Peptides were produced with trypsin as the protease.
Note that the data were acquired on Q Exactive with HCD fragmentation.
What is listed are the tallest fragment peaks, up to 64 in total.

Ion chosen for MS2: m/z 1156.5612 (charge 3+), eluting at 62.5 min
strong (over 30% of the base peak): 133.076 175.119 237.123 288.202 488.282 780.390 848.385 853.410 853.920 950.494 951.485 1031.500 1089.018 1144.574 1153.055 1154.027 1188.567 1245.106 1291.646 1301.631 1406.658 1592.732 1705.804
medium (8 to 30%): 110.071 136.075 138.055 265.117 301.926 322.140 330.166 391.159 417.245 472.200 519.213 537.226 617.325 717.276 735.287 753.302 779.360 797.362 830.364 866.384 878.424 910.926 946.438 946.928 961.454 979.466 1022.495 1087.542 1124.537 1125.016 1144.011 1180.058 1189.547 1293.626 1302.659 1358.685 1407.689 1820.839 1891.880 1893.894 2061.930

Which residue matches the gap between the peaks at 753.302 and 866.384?
Gap: 113.082 | Match: leucine or isoleucine (L/I) | Residue mass: 113.084

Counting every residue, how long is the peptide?
Residue count: 33.

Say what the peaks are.
110.071: Imm-H
136.075: Imm-Y
175.119: y1
237.123: a2
265.117: b2
288.202: y2
322.140: b3
330.166: internal SEL
391.159: b4-H2O
417.245: y3
488.282: y4
519.213: b5-H2O
537.226: b5
617.325: y5
735.287: b7-H2O
753.302: b7
780.390: y6
848.385: b8-H2O
853.410: y15 2+
866.384: b8
910.926: y16 2+
946.438: y17 2+
950.494: y8
961.454: b9-H2O
979.466: b9
1022.495: y19-H2O 2+
1031.500: y19 2+
1087.542: y9
1089.018: y20 2+
1124.537: y21 2+
1144.574: y10
1153.055: y22 2+
1180.058: y23-NH3 2+
1188.567: y23 2+
1245.106: y24 2+
1291.646: b13
1301.631: y25 2+
1406.658: b14
1592.732: y14
1705.804: y15
1820.839: y16
1891.880: y17

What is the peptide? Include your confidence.
TYGSQSELILAGAN[+0.9840]GLADLGEDFGHGLYEAELR (almost certain)

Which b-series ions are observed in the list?
b2, b3, b5, b7, b8, b9, b13 and b14.

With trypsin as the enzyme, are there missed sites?
Count: 0.